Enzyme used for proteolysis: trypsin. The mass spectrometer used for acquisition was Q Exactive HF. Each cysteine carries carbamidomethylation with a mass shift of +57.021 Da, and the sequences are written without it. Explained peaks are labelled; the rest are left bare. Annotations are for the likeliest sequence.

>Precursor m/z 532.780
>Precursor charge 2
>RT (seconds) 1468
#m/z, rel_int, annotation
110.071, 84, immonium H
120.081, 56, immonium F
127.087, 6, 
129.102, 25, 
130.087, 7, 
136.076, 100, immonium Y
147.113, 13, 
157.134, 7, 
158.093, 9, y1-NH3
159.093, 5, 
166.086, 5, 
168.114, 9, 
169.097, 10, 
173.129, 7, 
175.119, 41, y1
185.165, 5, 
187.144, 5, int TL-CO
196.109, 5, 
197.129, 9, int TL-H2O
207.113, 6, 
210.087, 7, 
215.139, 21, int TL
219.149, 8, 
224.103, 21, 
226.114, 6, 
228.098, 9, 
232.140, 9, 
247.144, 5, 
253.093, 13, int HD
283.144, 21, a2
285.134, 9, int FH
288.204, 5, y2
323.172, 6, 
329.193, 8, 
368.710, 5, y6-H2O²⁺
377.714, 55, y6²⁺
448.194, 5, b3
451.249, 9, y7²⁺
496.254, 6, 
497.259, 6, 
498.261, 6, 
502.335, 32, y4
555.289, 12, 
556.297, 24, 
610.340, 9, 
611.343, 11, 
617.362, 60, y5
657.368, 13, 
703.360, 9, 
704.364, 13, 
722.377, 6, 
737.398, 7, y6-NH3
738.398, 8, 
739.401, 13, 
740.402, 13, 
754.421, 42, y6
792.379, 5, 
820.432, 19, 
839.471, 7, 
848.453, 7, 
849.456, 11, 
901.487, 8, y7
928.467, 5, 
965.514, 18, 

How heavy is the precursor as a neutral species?
Evaluating 2 × (m/z − 1.00728) gives 1063.545 Da.

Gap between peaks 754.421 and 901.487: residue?
Gap 147.066: phenylalanine (F), residue mass 147.068.

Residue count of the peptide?
Peptide length = 8 residues.

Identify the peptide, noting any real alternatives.
YFHDTLLR - 0.99

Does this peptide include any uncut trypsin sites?
There are none.

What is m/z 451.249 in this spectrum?
The ion y7²⁺ gives the peak at m/z 451.249; it corresponds to the last 7 residues (FHDTLLR), charge 2+.